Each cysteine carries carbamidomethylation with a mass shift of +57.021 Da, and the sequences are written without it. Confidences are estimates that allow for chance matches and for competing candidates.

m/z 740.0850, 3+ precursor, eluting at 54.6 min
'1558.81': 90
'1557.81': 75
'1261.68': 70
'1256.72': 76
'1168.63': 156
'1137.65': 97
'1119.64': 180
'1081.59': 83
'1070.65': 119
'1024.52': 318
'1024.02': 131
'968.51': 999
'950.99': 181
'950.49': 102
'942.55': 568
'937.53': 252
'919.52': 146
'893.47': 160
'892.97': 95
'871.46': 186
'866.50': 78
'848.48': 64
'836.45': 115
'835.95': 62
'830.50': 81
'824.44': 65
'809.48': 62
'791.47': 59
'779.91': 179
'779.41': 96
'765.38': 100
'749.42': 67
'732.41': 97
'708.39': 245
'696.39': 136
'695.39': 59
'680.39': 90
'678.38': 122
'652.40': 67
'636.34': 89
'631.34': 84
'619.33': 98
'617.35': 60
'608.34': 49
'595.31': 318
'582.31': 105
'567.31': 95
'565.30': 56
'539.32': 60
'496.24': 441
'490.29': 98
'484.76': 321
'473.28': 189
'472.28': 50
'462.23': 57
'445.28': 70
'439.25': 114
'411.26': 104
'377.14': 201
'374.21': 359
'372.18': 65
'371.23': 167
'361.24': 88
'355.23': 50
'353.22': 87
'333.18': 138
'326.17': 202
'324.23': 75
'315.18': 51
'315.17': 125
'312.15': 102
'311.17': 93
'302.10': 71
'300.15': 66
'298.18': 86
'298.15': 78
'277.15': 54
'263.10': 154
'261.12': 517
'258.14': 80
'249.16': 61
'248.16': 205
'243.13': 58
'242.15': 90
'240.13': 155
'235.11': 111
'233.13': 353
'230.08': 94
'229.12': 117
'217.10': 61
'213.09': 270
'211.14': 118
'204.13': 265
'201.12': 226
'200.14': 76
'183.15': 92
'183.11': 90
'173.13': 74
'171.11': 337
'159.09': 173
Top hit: EKLPDILGALSLPYIVYEGK 99%
Formula: C105H168N22O30
Theoretical neutral mass: 2217.2297 Da
Error: +1.6 ppm
Intensity explained: 47%
Cleavages seen: 15 of 19
Source protein: DNA polymerase I (polA, B5Y8H3)
Protein positions: 87-106
Taxon: Coprothermobacter proteolyticus
Measured neutral mass: 2217.233 Da
Order not fixed by the main ion series: E1-K2, P4-I6, G19-K20
Annotated peaks: 968.51 is y8; 496.24 is y4; 374.21 is int(LPY); 484.76 is y8²⁺; 595.31 is y5; 204.13 is y2; 937.53 is b9; 708.39 is y6; 326.17 is int(LPD); 473.28 is int(PYIV); 871.46 is y7; 1119.64 is b11-H2O; 371.23 is b3; 1168.63 is y10; 240.13 is b2-H2O; 919.52 is b9-H2O; 333.18 is y3; 696.39 is b6; 315.17 is y3-H2O; 678.38 is b6-H2O; 439.25 is int(LPDI); 411.26 is int(LSLP); 950.49 is y8-H2O; 765.38 is int(PYIVYE); 1137.65 is b11; 567.31 is int(PDILGA); 242.15 is int(LGA); 636.34 is int(PYIVY); 353.22 is b3-H2O; 298.18 is int(SLP); 1081.59 is y9; 258.14 is b2; 866.50 is b8; 298.15 is y5²⁺; 848.48 is b8-H2O; 809.48 is b7; 791.47 is b7-H2O; 565.30 is b5-H2O; 355.23 is int(ILGA)

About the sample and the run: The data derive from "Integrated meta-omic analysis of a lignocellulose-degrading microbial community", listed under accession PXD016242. Sample conditions: organism: SEM1b microbial consortium (Ruminiclostridium thermocellum, Coprothermobacter proteolyticus, Methanothermobacter thermautotrophicus and others); material: cells from culture; medium: spruce cellulose medium; time: 18 h. The proteins had been digested by trypsin. Spectra from Q Exactive, fragmentation method HCD.